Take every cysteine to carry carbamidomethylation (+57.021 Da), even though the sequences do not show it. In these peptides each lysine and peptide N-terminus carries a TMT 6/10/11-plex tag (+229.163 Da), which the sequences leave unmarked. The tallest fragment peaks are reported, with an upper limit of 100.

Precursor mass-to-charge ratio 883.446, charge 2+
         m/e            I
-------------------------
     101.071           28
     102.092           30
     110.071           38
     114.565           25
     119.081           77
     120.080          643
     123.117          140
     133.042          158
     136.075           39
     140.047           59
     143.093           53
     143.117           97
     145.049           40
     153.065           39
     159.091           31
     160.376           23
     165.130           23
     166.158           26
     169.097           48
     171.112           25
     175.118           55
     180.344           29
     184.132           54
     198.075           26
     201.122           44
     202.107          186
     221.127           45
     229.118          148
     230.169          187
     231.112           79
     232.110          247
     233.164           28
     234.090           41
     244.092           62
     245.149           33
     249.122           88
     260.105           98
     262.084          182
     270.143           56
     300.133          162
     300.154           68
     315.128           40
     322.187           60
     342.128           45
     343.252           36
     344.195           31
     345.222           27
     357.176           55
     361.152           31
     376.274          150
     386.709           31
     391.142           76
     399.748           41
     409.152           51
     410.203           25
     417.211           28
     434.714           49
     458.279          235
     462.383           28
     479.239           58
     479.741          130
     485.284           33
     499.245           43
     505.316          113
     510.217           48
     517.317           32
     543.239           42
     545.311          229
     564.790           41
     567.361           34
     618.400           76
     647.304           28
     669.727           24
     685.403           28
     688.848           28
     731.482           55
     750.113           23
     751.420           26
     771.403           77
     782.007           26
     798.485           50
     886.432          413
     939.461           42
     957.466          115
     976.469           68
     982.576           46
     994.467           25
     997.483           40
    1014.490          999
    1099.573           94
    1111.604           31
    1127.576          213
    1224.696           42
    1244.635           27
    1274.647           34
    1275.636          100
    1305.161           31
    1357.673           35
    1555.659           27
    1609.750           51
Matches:
1. IDSPEDAGIFTCVL, 99%
Modifications: only the fixed ones
Elemental formula: C75[13C]4H125N16[15N]O26S
Theoretical neutral mass: 1764.8807 Da
Bonds covered: 9 of 13
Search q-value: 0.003
Source protein: Ig-like domain-containing protein (NEMVEDRAFT_v1g246645, A7SPS4)
Position in protein: 214-227
Species: Nematostella vectensis
Termini: one end was not made by the enzyme
Labelled peaks: 120.080 [imm(F)], 133.042 [imm(C(cam))], 230.169 [tag ion], 244.092 [internal DAG], 342.128 [internal PED], 343.252 [b1], 357.176 [internal DAGI], 361.152 [internal TCV], 391.142 [internal FTC-H2O], 409.152 [internal FTC], 458.279 [b2], 517.317 [a3], 545.311 [b3], 771.403 [b5], 886.432 [b6], 939.461 [b7-H2O], 957.466 [b7], 1014.490 [b8], 1099.573 [a9], 1127.576 [b9], 1274.647 [b10], 1357.673 [b11-H2O]

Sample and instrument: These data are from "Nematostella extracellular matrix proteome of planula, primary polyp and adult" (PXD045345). Sample species: Nematostella vectensis. Sample conditions: material: decellularized mesoglea (extracellular matrix). Proteolytic enzyme: trypsin. Data were collected on Q Exactive.